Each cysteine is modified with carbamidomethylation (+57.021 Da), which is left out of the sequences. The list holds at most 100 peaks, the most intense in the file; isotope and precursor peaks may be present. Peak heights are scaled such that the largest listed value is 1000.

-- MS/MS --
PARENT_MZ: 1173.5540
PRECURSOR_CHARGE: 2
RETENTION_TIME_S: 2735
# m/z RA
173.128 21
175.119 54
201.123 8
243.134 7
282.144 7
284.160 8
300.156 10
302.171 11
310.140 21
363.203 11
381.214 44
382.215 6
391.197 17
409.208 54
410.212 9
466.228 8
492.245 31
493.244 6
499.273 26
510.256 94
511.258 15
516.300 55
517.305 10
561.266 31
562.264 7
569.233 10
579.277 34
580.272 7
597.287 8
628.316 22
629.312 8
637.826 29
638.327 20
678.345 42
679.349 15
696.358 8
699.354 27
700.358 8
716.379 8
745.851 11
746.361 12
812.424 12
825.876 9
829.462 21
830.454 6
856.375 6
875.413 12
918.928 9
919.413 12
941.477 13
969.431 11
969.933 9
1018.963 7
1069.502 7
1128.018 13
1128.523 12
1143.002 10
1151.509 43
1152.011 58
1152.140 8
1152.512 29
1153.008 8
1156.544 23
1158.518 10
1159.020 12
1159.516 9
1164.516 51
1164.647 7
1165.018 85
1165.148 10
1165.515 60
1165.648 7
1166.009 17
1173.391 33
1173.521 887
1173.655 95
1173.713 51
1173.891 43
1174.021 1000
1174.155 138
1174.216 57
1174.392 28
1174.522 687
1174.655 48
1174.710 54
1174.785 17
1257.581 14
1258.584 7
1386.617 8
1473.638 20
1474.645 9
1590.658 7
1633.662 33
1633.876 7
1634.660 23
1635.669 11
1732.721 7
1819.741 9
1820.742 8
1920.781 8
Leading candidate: (pyro)-QPTVTSVCSETSQELAEGQRR
Match confidence: 99%
Monoisotopic mass: 2345.0918 Da | Bonds covered: 11 of 20
Peaks accounted for: y1 175.119 | y4 516.300 | y6 716.379 | y7 829.462 | y11^2 637.826 | y14^2 825.876 | y15^2 875.413 | y16^2 918.928 | y19^2 1069.502 | b3 310.140 | b4 409.208 | b5 510.256 | b6 597.287 | b7 696.358 | y4-NH3 499.273 | y5-NH3 628.316 | y6-NH3 699.354 | y8-NH3 941.477 | b4-H2O 391.197 | b5-H2O 492.245 | b6-H2O 579.277 | b7-H2O 678.345 | a3 282.144 | a4 381.214 | int(TV-CO) 173.128 | int(TV) 201.123 | int(EL) 243.134 | int(TVT-H2O) 284.160 | int(TVT) 302.171 | a4 M+1 382.215 | b4 M+1 410.212 | b5-H2O M+1 493.244 | b5 M+1 511.258 | y4 M+1 517.305 | y11^2 M+1 638.327 | b7-H2O M+1 679.349 | y6-NH3 M+1 700.358

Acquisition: The sample comes from Homo sapiens. Sample conditions: clinical group: histologically normal; time: fetal; material: liver; extract: basic reversed-phase peptide fractionation; method: basic reversed-phase fractionation, LTQ Orbitrap Elite; fraction: 14. Digestion was done with trypsin. Fragment ions were generated by HCD.